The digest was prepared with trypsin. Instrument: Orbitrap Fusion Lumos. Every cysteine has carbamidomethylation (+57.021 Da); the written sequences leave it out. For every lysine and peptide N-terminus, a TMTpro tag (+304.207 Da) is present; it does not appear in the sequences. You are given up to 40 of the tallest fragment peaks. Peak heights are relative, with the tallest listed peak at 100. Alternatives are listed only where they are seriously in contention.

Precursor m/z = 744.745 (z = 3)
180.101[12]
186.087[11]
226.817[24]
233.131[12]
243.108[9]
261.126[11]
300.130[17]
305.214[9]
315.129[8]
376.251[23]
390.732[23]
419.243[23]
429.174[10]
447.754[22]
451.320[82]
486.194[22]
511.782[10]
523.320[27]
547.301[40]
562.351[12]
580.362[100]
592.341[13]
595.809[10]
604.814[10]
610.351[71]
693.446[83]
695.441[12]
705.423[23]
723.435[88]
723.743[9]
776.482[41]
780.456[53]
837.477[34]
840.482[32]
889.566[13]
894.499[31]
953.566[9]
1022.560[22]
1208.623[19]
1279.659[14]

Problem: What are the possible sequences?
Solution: AFSIGGGQADALM(ox)LEK
Conf.: 0.99
Alternative assignments: none

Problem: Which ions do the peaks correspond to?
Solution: 186.087: int. GQ | 233.131: int. LM(ox)-CO | 243.108: int. GGQ | 261.126: int. LM(ox) | 300.130: int. GGGQ | 305.214: cleaved tag | 315.129: int. QAD | 376.251: b1 | 451.320: y1 | 523.320: b2 | 562.351: y2-H2O | 580.362: y2 | 592.341: b3-H2O | 610.351: b3 | 693.446: y3 | 695.441: a4 | 705.423: b4-H2O | 723.435: b4 | 776.482: y4-CH4SO | 780.456: b5 | 837.477: b6 | 840.482: y4 | 889.566: y5-CH4SO | 894.499: b7 | 953.566: y5 | 1022.560: b8 | 1208.623: b10 | 1279.659: b11